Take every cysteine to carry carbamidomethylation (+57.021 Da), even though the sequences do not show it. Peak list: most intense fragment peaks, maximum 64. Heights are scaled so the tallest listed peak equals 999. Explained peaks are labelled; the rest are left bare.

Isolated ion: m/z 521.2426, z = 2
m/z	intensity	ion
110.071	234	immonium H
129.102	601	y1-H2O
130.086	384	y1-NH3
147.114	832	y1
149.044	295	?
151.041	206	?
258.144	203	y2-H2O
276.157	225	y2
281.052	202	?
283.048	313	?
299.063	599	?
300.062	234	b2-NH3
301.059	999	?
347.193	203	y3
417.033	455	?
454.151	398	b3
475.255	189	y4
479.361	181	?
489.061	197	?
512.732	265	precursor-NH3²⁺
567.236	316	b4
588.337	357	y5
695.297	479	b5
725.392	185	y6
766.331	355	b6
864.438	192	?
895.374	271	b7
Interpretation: (fo)-CQHLQAEK
Conf.: fair
Observed mass: 1040.471 Da

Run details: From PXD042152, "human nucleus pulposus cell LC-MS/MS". Organism(s): Homo sapiens. Sample conditions: material: nucleus pulposus cells; treatment: control IgG pull-down; extract: co-immunoprecipitate, SDS-PAGE in-gel digest. Proteins were subjected to digestion with trypsin. Note that the data were acquired on Q Exactive with HCD fragmentation.